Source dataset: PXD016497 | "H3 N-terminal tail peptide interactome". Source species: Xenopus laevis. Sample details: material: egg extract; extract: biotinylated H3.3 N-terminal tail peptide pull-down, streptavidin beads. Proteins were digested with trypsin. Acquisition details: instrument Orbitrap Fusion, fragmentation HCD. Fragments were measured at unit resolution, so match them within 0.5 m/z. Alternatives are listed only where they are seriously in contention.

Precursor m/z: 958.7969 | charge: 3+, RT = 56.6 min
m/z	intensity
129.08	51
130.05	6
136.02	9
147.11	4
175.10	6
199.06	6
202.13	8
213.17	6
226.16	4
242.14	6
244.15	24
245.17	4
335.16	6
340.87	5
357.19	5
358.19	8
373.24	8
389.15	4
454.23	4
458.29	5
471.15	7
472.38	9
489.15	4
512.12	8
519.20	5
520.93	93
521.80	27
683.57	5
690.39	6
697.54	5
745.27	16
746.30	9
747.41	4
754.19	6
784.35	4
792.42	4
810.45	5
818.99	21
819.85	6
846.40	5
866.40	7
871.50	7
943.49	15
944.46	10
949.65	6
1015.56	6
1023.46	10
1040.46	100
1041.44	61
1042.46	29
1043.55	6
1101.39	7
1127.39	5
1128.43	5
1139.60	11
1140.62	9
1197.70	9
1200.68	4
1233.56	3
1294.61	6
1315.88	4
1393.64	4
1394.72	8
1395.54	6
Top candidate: NSSSLFAQESKDVNEVVPPTPETQDR (prob. 99%)
Elemental formula: C121H192N34O47
Theoretical neutral mass: 2873.3679 Da
Mass error: +0.3 ppm
Matched intensity: 56%
Bonds covered: 12 of 25
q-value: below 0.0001
Precursor neutral mass: 2873.369 Da
Peak annotations: 1040.46 y9; 520.93 y9++; 1041.44 y9 M+1; 818.99 b15++; 745.27 y6 or b14-H2O++; 943.49 y8; 1139.60 y10; 944.46 y8 M+1; 1023.46 y9-NH3 or a10; 472.38 y8++; 1140.62 y10 M+1; 358.19 b4-H2O; 202.13 b2; 373.24 y6++; 471.15 b5-H2O; 175.10 y1; 690.39 b7-NH3; 1294.61 b12; 519.20 y4; 846.40 y7; 697.54 b13++; 1393.64 b13; 489.15 b5